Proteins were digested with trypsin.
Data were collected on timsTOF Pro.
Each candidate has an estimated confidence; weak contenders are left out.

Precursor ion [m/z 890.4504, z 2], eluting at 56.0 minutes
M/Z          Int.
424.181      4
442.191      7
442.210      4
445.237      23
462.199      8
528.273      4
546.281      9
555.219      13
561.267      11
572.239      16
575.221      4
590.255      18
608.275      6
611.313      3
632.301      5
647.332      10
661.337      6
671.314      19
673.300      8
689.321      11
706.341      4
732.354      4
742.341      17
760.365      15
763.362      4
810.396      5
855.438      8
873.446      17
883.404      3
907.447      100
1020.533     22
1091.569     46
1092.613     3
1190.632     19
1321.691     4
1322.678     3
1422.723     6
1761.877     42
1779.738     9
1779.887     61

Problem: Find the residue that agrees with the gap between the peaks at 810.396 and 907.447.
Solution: The interval measures 97.051 and matches proline (P), residue mass 97.053.

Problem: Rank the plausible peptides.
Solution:
* QASATMVALPYTTPSNK 99%

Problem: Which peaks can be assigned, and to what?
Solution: 907.447 is y8+; 1779.887 is parent+; 1091.569 is y10+; 445.237 is y4+; 1020.533 is y9+; 671.314 is b7-H2O+; 1190.632 is y11+; 590.255 is b6+; 873.446 is b9+; 742.341 is b8-H2O+; 572.239 is b6-H2O+; 760.365 is b8+; 689.321 is b7+; 647.332 is y6+; 546.281 is y5+; 855.438 is b9-H2O+; 442.191 is b5-NH3+; 1422.723 is y13+; 661.337 is y12++; 810.396 is y7+; 528.273 is y5-H2O+; 1321.691 is y12+